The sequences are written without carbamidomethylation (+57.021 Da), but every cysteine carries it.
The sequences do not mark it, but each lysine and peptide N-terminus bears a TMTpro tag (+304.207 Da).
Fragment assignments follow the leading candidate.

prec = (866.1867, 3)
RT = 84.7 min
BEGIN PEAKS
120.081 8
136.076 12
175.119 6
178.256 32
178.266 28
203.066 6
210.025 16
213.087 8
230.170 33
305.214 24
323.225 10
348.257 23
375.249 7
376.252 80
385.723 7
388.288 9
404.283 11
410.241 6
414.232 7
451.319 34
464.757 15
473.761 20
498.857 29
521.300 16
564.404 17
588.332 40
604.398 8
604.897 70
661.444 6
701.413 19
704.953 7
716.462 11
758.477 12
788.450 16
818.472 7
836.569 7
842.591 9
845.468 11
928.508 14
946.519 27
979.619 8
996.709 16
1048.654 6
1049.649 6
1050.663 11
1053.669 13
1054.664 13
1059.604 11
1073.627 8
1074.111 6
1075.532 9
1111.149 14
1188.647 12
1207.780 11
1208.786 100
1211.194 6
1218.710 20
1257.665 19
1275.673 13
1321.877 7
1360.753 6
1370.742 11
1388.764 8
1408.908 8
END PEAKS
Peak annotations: y1 at 451.319; y2 at 564.404; y3 at 996.709; y3(2+) at 498.857; y5 at 1208.786; y5(2+) at 604.897; y6 at 1321.877; y6(2+) at 661.444; y7 at 1408.908; y7(2+) at 704.953; y15(2+) at 1111.149; b1 at 376.252; b3 at 588.332; b4 at 701.413; b5 at 788.450; b6 at 845.468; b7 at 946.519; b8 at 1059.604; b9 at 1188.647; b10 at 1275.673; b11 at 1388.764; b15(2+) at 1073.627; b7-H2O at 928.508; b10-H2O at 1257.665; b11-H2O at 1370.742; a1 at 348.257; internal PD at 213.087; internal IPDK at 758.477; tag ion at 305.214
Proposed peptide: APDLSGTLESIPDKLK
Conf.: 99%
Formula: C98[13C]21H201N21[15N]6O35
Monoisotopic mass: 2595.5305 Da
Precursor error: +3.0 ppm
Bonds covered: 13 of 15
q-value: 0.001
Source protein: Apolipoprotein C-I (Apoc1, P34928)
Species: Mus musculus
Termini: one end was not made by the enzyme

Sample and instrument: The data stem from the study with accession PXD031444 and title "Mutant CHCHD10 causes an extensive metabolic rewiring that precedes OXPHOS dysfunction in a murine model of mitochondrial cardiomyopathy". The sample derives from Mus musculus. Experimental condition: material: heart. Proteolysis: trypsin. Fragmentation by HCD; spectra measured on Orbitrap Fusion Lumos.